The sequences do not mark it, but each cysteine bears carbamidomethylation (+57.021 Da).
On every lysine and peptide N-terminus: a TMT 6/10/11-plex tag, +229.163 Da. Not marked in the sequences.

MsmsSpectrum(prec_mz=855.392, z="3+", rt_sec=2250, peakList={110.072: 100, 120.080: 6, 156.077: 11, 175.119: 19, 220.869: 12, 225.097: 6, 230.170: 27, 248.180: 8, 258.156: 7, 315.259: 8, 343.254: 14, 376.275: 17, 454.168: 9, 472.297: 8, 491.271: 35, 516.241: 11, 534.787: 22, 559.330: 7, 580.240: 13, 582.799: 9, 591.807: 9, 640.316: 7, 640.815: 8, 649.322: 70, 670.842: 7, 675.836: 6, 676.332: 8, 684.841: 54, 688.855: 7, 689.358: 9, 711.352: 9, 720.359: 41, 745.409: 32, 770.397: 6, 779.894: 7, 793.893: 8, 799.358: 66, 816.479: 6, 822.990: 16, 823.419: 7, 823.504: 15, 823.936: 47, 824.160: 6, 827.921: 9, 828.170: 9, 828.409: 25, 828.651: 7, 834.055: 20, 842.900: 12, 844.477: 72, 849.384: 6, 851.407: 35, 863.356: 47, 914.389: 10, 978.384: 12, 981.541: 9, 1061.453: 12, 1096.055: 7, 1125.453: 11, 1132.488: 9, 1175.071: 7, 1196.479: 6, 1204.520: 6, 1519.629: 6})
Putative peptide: IESWVHSNDAAFDPADEEM[+15.9949]R - almost certain, 99%
Modified residues: oxidation on M19 | Formula: C107[13C]4H163N28[15N]O39S | Theoretical neutral mass: 2563.1488 Da | Matched intensity: 79% | Backbone bonds with an ion: 15 of 19 | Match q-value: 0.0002 | From protein: succinate dehydrogenase (DQK91_21635, A0A6P1ZE78) | Protein positions: 117-136
Annotation:
ion	m/z
imm. H	110.072
imm. F	120.080
y1	175.119
internal HS	225.097
whole tag	230.170
y2-CH4SO	258.156
a1	315.259
b1	343.254
internal HSND	454.168
b2	472.297
b6^2+	491.271
y4-CH4SO	516.241
b7^2+	534.787
b3	559.330
y4	580.240
b8-H2O^2+	582.799
b8^2+	591.807
b9-H2O^2+	640.316
b9-NH3^2+	640.815
b9^2+	649.322
b10-H2O^2+	675.836
b10-NH3^2+	676.332
b10^2+	684.841
b11-H2O^2+	711.352
b11^2+	720.359
b4	745.409
b12^2+	793.893
y7-CH4SO	799.358
a5	816.479
parent-CH4SO^3+	834.055
b13-NH3^2+	842.900
b5	844.477
parent-H2O^3+	849.384
b13^2+	851.407
y7	863.356
y8-CH4SO	914.389
y8	978.384
b6	981.541
y9-CH4SO	1061.453
y9	1125.453
y10-CH4SO	1132.488
y10	1196.479
y14-CH4SO	1519.629

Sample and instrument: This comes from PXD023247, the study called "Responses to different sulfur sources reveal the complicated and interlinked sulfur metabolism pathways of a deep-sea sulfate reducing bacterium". The origin of the sample is Oceanidesulfovibrio marinus. The sample: run type: fraction series; strain: CS1; material: cells. Proteins were proteolysed with trypsin. Measured on Q Exactive Plus (HCD).